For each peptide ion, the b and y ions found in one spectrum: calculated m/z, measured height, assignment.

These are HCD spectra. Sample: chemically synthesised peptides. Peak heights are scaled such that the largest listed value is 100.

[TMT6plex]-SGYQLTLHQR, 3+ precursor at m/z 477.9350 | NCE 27
[175.119,14%](y1) [220.622,24%](y3(2+)) [277.164,16%](y4(2+)) [303.178,26%](y2)
[317.202,2%](b1) [327.688,22%](y5(2+)) [374.224,28%](b2) [384.230,12%](y6(2+))
[440.236,100%](y3) [448.259,3%](y7(2+)) [537.287,72%](b3) [553.320,60%](y4)
[565.314,4%](b8(2+)) [629.343,3%](b9(2+)) [654.368,91%](y5) [665.346,83%](b4)
[767.452,28%](y6) [778.430,20%](b5) [879.477,10%](b6) [895.511,1%](y7)
[992.561,3%](b7)

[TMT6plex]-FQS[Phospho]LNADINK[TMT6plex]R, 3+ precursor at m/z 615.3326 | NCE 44
[175.119,56%](y1) [266.692,6%](y2(2+)) [323.714,5%](y3(2+)) [377.239,47%](b1)
[380.256,100%](y4(2+)) [437.769,6%](y5(2+)) [473.288,3%](y6(2+)) [505.297,29%](b2)
[532.377,2%](y2) [586.851,3%](y8(2+)) [646.420,3%](y3) [874.531,4%](y5)
[945.568,3%](y6) [1059.611,6%](y7) [1172.695,3%](y8)

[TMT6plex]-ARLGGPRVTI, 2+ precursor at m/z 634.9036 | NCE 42
[132.102,10%](y1) [233.150,35%](y2) [301.207,19%](b1) [342.721,6%](b5(2+))
[391.248,8%](b6(2+)) [457.308,26%](b2) [469.298,100%](b7(2+)) [484.804,6%](y9(2+))
[488.319,8%](y4) [518.833,11%](b8(2+)) [569.356,38%](b9(2+)) [585.372,9%](y5)
[627.414,8%](b4) [642.393,9%](y6) [684.435,9%](b5) [699.415,31%](y7)
[781.488,15%](b6) [812.499,26%](y8)

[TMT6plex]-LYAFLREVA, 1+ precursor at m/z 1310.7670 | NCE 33
[343.254,46%](b1) [474.267,12%](y4) [506.318,54%](b2) [577.355,78%](b3)
[587.351,13%](y5) [724.423,100%](b4) [805.457,16%](y7) [837.507,63%](b5)
[968.520,10%](y8) [993.608,48%](b6) [1122.651,48%](b7) [1221.719,26%](b8)

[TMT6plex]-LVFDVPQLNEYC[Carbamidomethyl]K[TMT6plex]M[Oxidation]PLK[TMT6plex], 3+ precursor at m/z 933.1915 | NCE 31
[343.254,46%](b1) [376.276,27%](y1) [442.323,42%](b2) [489.360,2%](y2)
[545.857,4%](y5(2+)) [586.413,44%](y3) [589.391,14%](b3) [625.872,7%](y6(2+))
[704.418,100%](b4) [707.404,15%](y7(2+)) [733.448,7%](y4) [771.925,5%](y8(2+))
[803.486,75%](b5) [828.946,6%](y9(2+)) [885.488,5%](y10(2+)) [900.539,4%](b6)
[949.518,2%](y11(2+)) [998.044,57%](y12(2+)) [1028.598,9%](b7) [1033.063,20%](b13(2+))
[1047.578,36%](y13(2+)) [1090.706,2%](y5) [1105.092,9%](y14(2+)) [1106.581,15%](b14(2+))
[1141.682,5%](b8) [1178.626,18%](y15(2+)) [1211.649,7%](b16(2+)) [1228.160,14%](y16(2+))
[1250.736,3%](y6) [1255.725,3%](b9) [1384.767,5%](b10) [1413.800,2%](y7)
[1542.842,1%](y8) [1547.831,2%](b11) [1656.885,2%](y9) [1707.861,1%](b12)

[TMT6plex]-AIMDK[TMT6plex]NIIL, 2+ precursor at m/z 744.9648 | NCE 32
[132.102,2%](y1) [245.186,1%](y2) [301.207,14%](b1) [414.291,10%](b2)
[415.289,1%](y5(2+)) [472.313,2%](y4) [509.312,5%](b5(2+)) [545.332,4%](b3)
[566.333,32%](b6(2+)) [622.875,77%](b7(2+)) [660.359,22%](b4) [679.418,100%](b8(2+))
[829.571,16%](y5) [1075.638,7%](y7) [1188.722,6%](y8)